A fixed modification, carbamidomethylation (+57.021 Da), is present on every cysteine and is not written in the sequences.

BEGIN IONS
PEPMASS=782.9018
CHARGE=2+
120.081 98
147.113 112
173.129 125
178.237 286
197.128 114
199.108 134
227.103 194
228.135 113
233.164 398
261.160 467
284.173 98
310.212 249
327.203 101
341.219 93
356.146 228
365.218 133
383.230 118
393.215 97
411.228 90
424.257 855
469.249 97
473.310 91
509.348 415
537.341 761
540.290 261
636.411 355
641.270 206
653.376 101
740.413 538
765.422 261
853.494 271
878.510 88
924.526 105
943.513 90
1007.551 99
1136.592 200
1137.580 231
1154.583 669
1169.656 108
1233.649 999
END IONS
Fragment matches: 147.113 is y1, 284.173 is y2, 383.230 is a4, 393.215 is b4-18, 411.228 is b4, 469.249 is y4, 540.290 is y5, 641.270 is b6, 653.376 is y6, 740.413 is y7, 853.494 is y8, 924.526 is y9, 1136.592 is y11-18, 1154.583 is y11
Candidates, best first: {"[-17.0265]-QVSIDDALSLAANHK": "confident"}
Precursor error: -0.2 ppm
Explained intensity: 29%
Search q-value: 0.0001
Order not fixed by the main ion series: Q1-I4, A12-N13

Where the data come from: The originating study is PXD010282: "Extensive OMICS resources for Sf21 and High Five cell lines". Organisms in this study: Spodoptera frugiperda and Trichoplusia ni. The sample: strain: High Five; material: cells; extract: tryptic peptides, high pH reversed-phase prefractionated; method: MaxQuant Andromeda peak list, HCD FTMS. enzyme=trypsin. Fragment peaks have been charge-reduced to 1+ wherever their charge could be determined.